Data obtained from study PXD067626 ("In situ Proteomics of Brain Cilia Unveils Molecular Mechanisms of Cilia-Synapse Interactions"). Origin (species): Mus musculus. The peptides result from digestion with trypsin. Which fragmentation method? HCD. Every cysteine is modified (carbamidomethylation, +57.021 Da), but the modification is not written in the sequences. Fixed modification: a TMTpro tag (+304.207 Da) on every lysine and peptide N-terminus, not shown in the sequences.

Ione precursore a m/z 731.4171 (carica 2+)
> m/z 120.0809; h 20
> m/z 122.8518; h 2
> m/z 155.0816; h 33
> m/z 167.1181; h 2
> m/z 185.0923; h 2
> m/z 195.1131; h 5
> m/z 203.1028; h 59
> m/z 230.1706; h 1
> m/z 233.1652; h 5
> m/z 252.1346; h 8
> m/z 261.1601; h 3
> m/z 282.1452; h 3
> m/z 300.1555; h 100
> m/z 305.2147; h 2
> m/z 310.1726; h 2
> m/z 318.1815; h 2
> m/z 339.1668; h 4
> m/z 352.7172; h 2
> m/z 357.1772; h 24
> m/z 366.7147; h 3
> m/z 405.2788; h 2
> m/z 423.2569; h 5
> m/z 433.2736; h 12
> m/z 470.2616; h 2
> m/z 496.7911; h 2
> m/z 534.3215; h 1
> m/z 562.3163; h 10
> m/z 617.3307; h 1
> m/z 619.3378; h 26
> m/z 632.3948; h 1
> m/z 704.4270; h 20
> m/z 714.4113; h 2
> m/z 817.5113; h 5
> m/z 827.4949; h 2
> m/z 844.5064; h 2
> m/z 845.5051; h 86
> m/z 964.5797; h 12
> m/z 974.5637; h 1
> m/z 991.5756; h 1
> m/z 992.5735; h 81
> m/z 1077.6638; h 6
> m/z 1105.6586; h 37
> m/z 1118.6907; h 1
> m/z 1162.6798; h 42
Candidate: QEGIIFIGPPS, very high, 99%
Modifications: only the fixed ones; Elemental formula: C62[13C]7H109N13[15N]2O19; Calculated monoisotopic mass: 1460.8200 Da; Precursor error: -0.2 ppm; Intensity explained: 93%; Backbone bonds with an ion: 8 of 10; Species: Mus musculus
Peak labels:
> m/z 120.0809; h 20; annotation imm. F
> m/z 122.8518; h 2; annotation ?
> m/z 155.0816; h 33; annotation int(GP)
> m/z 167.1181; h 2; annotation int(PP-CO)
> m/z 185.0923; h 2; annotation y_2-H2O
> m/z 195.1131; h 5; annotation int(PP)
> m/z 203.1028; h 59; annotation y_2
> m/z 230.1706; h 1; annotation ?
> m/z 233.1652; h 5; annotation int(IF-CO)
> m/z 252.1346; h 8; annotation int(GPP)
> m/z 261.1601; h 3; annotation int(IF)
> m/z 282.1452; h 3; annotation y_3-H2O
> m/z 300.1555; h 100; annotation y_3
> m/z 305.2147; h 2; annotation tag ion
> m/z 310.1726; h 2; annotation ?
> m/z 318.1815; h 2; annotation int(FIG)
> m/z 339.1668; h 4; annotation y_4-H2O
> m/z 352.7172; h 2; annotation ?
> m/z 357.1772; h 24; annotation y_4
> m/z 366.7147; h 3; annotation ?
> m/z 405.2788; h 2; annotation a_1
> m/z 423.2569; h 5; annotation ?
> m/z 433.2736; h 12; annotation b_1
> m/z 470.2616; h 2; annotation y_5
> m/z 496.7911; h 2; annotation ?
> m/z 534.3215; h 1; annotation a_2
> m/z 562.3163; h 10; annotation b_2
> m/z 617.3307; h 1; annotation y_6
> m/z 619.3378; h 26; annotation b_3
> m/z 632.3948; h 1; annotation ?
> m/z 704.4270; h 20; annotation ?
> m/z 714.4113; h 2; annotation b_4-H2O
> m/z 817.5113; h 5; annotation a_5
> m/z 827.4949; h 2; annotation b_5-H2O
> m/z 844.5064; h 2; annotation ?
> m/z 845.5051; h 86; annotation b_5
> m/z 964.5797; h 12; annotation a_6
> m/z 974.5637; h 1; annotation b_6-H2O
> m/z 991.5756; h 1; annotation ?
> m/z 992.5735; h 81; annotation b_6
> m/z 1077.6638; h 6; annotation a_7
> m/z 1105.6586; h 37; annotation b_7
> m/z 1118.6907; h 1; annotation ?
> m/z 1162.6798; h 42; annotation b_8